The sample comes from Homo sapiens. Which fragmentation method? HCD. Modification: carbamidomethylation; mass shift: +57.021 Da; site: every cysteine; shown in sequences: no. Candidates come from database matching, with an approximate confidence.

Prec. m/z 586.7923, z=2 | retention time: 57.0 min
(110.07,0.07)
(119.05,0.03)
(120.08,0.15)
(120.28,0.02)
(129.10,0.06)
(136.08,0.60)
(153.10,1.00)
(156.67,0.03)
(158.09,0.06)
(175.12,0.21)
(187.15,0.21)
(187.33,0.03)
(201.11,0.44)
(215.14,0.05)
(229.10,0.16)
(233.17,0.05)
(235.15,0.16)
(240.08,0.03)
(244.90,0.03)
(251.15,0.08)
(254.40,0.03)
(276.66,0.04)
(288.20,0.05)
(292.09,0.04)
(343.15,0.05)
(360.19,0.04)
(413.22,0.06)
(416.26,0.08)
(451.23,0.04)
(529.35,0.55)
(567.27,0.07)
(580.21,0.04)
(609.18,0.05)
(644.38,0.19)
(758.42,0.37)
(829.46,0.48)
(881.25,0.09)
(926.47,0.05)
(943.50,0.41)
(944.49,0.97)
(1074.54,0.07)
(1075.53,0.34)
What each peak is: 158.09 (y1-NH3), 175.12 (y1), 201.11 (a2), 229.10 (b2), 288.20 (y2), 416.26 (y3), 529.35 (y4), 644.38 (y5), 758.42 (y6), 829.46 (y7), 926.47 (y8-H2O), 944.49 (y8), 1075.53 (y9)
Proposed sequence: PMN[+0.9840]ANDLQLR
Estimated confidence: near certain
Mods: deamidation on N3
Calculated monoisotopic mass: 1171.5656 Da
Precursor error: +3.8 ppm
Bonds covered: 9 of 9
Order not fixed by the main ion series: none